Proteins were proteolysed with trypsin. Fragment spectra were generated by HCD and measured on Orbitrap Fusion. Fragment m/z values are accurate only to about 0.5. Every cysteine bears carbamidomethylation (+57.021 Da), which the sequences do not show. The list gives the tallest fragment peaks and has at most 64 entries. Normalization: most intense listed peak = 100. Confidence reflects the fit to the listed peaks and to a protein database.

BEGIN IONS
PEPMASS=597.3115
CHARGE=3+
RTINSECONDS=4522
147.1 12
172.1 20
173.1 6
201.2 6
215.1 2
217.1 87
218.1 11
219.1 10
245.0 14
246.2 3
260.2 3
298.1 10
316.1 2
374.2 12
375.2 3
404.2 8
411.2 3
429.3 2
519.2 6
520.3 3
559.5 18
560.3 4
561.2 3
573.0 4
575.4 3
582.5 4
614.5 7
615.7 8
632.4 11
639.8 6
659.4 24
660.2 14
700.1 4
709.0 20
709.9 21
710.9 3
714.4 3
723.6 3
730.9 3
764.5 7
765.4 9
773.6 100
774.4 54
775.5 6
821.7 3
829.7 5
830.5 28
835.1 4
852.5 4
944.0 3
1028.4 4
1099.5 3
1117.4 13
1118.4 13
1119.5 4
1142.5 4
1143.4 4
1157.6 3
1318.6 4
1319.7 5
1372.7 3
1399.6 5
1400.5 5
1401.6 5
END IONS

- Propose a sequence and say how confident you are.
  MIEVSIPVRMDDGSLK
Confidence: confident

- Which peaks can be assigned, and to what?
  y1+: 147.1
y4+: 404.2
y5+: 519.2
y7+: 765.4
y10+: 1117.4
y10++: 559.5
y11++: 615.7
y12++: 659.4
y13++: 709.0
y14++: 773.6
b2+: 245.0
b3+: 374.2
a2+: 217.1
b3+ iso1: 375.2

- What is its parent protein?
  Glutamate dehydrogenase (gluD, D6GU59), residues 38 to 53.

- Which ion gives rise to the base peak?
  The annotation at m/z 773.6 is y14++, which stands for the last 14 residues (EVSIPVRMDDGSLK), charge 2+.

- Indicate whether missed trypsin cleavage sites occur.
  1, C-terminal to R9.

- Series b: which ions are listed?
  b2 and b3.